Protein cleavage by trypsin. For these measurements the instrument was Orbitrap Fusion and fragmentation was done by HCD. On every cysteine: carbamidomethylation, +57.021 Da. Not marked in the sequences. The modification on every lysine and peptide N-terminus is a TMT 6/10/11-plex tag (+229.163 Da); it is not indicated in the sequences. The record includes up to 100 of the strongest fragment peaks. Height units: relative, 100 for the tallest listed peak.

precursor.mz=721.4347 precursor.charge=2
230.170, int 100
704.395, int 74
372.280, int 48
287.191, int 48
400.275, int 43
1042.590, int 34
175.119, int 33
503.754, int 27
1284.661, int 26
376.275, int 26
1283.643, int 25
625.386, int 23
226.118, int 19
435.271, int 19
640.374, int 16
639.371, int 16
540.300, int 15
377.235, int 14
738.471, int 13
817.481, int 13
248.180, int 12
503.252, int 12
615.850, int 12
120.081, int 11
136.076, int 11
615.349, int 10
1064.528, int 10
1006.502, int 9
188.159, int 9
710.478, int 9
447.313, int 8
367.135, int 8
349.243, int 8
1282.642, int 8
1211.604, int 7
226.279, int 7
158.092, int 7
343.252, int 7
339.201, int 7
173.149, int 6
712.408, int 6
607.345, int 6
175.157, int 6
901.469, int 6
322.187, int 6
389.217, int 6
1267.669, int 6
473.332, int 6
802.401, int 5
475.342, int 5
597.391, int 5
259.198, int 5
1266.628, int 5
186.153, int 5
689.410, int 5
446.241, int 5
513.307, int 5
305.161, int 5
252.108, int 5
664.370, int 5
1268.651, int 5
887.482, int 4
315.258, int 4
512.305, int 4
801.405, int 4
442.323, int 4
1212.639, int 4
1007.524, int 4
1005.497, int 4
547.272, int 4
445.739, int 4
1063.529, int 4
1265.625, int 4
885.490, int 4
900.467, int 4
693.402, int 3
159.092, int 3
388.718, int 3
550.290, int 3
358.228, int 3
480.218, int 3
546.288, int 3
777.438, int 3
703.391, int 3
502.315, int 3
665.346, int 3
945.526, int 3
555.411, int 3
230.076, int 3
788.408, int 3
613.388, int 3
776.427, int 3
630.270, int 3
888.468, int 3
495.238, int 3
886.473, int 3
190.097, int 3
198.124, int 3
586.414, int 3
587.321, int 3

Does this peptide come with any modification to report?
No, there is none to report.

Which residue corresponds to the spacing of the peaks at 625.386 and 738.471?
Taking the difference yields 113.085, in agreement with leucine or isoleucine (L/I), residue mass 113.084.

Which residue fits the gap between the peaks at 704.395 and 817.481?
A difference of 113.086 is observed; it matches leucine or isoleucine (L/I), residue mass 113.084.

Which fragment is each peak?
cleaved tag 230.170
a1+ 259.198
b1+ 287.191
internal IPQ 339.201
a2+ 372.280
y1+ 376.275
b2+ 400.275
y2+ 447.313
a4+ 597.391
y3+ 607.345
b4+ 625.386
y4+ 704.395
a5+ 710.478
b5+ 738.471
y5+ 817.481
y7+ 1042.590

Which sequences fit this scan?
1. GIPQLPCAK (0.99)

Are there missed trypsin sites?
No.

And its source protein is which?
E3 ubiquitin-protein ligase SH3RF1 (SH3RF1, Q7Z6J0), residues 132 to 140.